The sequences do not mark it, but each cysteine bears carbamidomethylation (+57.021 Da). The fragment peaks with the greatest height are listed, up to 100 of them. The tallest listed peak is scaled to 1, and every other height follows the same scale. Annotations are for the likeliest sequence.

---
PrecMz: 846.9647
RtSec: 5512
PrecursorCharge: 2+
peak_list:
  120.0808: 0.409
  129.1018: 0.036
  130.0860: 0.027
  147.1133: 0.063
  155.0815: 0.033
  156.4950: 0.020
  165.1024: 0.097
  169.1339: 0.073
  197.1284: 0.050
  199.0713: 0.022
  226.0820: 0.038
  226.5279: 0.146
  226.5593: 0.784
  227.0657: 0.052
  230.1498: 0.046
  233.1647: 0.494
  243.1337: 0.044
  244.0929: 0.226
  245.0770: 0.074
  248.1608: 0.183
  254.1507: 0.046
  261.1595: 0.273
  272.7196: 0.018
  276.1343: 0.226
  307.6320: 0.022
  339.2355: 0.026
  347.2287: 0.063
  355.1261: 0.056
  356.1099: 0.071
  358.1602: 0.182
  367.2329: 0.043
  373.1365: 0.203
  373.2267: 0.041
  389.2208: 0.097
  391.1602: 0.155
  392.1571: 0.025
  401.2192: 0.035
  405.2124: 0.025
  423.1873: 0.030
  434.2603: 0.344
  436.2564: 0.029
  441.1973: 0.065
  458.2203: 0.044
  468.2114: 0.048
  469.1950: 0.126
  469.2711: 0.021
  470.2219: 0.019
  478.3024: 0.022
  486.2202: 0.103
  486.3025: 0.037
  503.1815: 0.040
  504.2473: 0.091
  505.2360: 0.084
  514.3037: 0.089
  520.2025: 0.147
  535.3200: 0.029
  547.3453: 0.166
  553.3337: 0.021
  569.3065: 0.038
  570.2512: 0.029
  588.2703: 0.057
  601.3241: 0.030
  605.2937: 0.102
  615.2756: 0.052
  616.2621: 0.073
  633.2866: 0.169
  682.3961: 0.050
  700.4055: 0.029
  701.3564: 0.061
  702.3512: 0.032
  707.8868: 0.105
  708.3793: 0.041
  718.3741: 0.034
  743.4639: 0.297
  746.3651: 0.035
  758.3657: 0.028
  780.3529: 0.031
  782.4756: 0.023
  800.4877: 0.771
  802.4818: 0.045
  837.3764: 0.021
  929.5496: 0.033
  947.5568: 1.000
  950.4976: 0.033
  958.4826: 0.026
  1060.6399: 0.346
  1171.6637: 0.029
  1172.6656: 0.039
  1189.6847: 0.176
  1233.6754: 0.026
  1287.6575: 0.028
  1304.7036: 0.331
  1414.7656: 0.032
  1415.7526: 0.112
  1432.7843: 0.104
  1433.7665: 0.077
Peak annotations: 147.1133: y1 | 248.1608: y2 | 347.2287: y3 | 434.2603: y4 | 547.3453: y5 | 743.4639: y7 | 800.4877: y8 | 947.5568: y9 | 1060.6399: y10 | 1189.6847: y11 | 1304.7036: y12 | 261.1595: b2 | 389.2208: b3 | 504.2473: b4 | 633.2866: b5 | 746.3651: b6 | 129.1018: y1-H2O | 130.0860: y1-NH3 | 230.1498: y2-H2O | 782.4756: y8-H2O | 929.5496: y9-H2O | 1171.6637: y11-H2O | 1172.6656: y11-NH3 | 1414.7656: y13-H2O | 1415.7526: y13-NH3 | 707.8868: y13-H2O 2+ | 708.3793: y13-NH3 2+ | 615.2756: b5-H2O | 616.2621: b5-NH3 | 233.1647: a2 | 605.2937: a5 | 718.3741: a6 | 155.0815: int(GP) | 169.1339: int(PV-CO) | 197.1284: int(PV) | 227.0657: int(DE-H2O) | 243.1337: int(EI) | 244.0929: int(QD) | 245.0770: int(DE) | 254.1507: int(GPV) | 276.1343: int(FQ) | 355.1261: int(QDE-H2O) | 358.1602: int(DEI) | 367.2329: int(GPVL) | 373.1365: int(QDE) | 391.1602: int(FQD) | 401.2192: int(FGPV) | 486.2202: int(QDEI) | 520.2025: int(FQDE) | 120.0808: imm(F)
Best hit: IFQDEIFGPVLSVTK (firm)
PTMs: none; Chemical formula: C80H125N17O23; Matched intensity: 74%; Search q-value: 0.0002; Precursor neutral mass: 1691.915 Da; Order not shown by the fragments: I1-F2, P9-V10

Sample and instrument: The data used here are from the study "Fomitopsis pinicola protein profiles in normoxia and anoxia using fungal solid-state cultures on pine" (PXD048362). The material is from Fomitopsis pinicola. Enzyme used for proteolysis: trypsin. Instrument used: Orbitrap Exploris 480.